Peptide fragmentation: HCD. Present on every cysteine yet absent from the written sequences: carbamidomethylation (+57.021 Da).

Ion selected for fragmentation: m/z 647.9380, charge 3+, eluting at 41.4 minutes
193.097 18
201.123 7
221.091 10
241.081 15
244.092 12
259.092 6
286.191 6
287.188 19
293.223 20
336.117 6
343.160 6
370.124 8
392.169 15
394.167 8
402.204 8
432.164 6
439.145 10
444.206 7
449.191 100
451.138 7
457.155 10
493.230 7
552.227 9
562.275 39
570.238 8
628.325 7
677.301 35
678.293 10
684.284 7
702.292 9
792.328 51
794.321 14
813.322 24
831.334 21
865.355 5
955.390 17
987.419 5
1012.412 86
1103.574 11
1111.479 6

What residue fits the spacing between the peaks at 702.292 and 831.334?
It works out to 129.042, which fits glutamate (E) (residue mass 129.043).

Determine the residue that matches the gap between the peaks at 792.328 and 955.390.
Peak-to-peak difference 163.062; matches tyrosine (Y), residue mass 163.063.

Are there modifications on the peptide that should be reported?
No.

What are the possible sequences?
EEESLNEVGYDDIGGCR (0.99)

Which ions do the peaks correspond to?
m/z 193.10: int GY-CO
m/z 201.12: int SL
m/z 221.09: int GY
m/z 241.08: b2-H2O
m/z 244.09: int NE
m/z 259.09: b2
m/z 336.12: int GYD
m/z 343.16: int NEV
m/z 370.12: b3-H2O
m/z 392.17: y3
m/z 432.16: y4-NH3
m/z 444.21: int ESLN
m/z 449.19: y4
m/z 457.16: b4-H2O
m/z 562.28: y5
m/z 570.24: b5-H2O
m/z 677.30: y6
m/z 684.28: b6-H2O
m/z 702.29: b6
m/z 792.33: y7
m/z 813.32: b7-H2O
m/z 831.33: b7
m/z 955.39: y8
m/z 987.42: b9
m/z 1012.41: y9
m/z 1111.48: y10